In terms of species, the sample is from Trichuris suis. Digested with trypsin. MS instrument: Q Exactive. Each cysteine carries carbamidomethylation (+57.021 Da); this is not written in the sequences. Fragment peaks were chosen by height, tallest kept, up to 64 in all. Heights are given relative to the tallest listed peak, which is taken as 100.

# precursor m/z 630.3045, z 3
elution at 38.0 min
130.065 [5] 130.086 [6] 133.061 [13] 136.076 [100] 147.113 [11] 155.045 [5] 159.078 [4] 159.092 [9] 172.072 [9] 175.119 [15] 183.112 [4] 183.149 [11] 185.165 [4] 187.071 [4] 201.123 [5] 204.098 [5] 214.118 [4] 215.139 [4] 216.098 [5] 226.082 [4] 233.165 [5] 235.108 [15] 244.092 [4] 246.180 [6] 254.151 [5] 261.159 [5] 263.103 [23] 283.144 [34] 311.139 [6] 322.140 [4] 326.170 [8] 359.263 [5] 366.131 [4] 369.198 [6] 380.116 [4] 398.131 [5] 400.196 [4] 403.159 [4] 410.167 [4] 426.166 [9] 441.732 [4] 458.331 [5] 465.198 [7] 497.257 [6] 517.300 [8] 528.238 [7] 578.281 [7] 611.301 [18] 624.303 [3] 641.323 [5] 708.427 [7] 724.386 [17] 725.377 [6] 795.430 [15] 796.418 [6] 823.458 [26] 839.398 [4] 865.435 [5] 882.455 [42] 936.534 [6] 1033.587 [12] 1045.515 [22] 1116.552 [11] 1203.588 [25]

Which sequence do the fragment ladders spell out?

The precursor has m/z 630.3045 and charge 3+, which gives a neutral mass of 1887.892 Da.

y fragments, read from the C-terminus, starting with one water and one proton (19.018):
y1 175.119: +156.101 = R
y3 369.198: +194.079 = perhaps G + H (order unknown)
y4 497.257: +128.059 = Q
y5 611.301: +114.044 = N
y6 724.386: +113.085 = L/I
y7 795.430: +71.044 = A
y8 882.455: +87.025 = S
y9 1045.515: +163.060 = Y
y10 1116.552: +71.037 = A
y11 1203.588: +87.036 = S
Between the last y ion and the whole peptide (MH+): 685.31 = residues not identified by this step

Starting from a proton (1.007), the b series reads from the N-terminus:
b2 311.139: +310.132 = perhaps F + Y (order unknown)
b3 426.166: +115.027 = D

Across the two ladders, b 426.166 to the complement of y 1203.588: 260.15 = perhaps F + L/I (order unknown)

That gives <gap 310.132>D<gap 260.15>SAYSALNQ<gap 194.079>R; these steps do not settle the rest. I and L are not distinguished.

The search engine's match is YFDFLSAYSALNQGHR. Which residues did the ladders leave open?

The gap of 310.132 is YF, calculated 310.132.
The gap of 260.15 is FL, calculated 260.152.
The gap of 194.079 is GH, calculated 194.080.
Total: 1887.890 Da calculated, 1887.892 Da from the precursor.

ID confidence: confident
Explained peaks: 136.076 (imm Y), 882.455 (y8), 283.144 (a2), 1203.588 (y11), 263.103 (internal FD), 1045.515 (y9), 611.301 (y5), 724.386 (y6), 235.108 (internal AY), 175.119 (y1), 795.430 (y7), 1116.552 (y10), 426.166 (b3), 311.139 (b2), 369.198 (y3), 497.257 (y4), 201.123 (internal LS), 233.165 (internal FL-CO), 261.159 (internal FL), 865.435 (y8-NH3), 322.140 (internal SAY), 183.112 (internal LS-H2O), 159.078 (internal SA), 441.732 (y8++), 624.303 (precursor-H2O+++)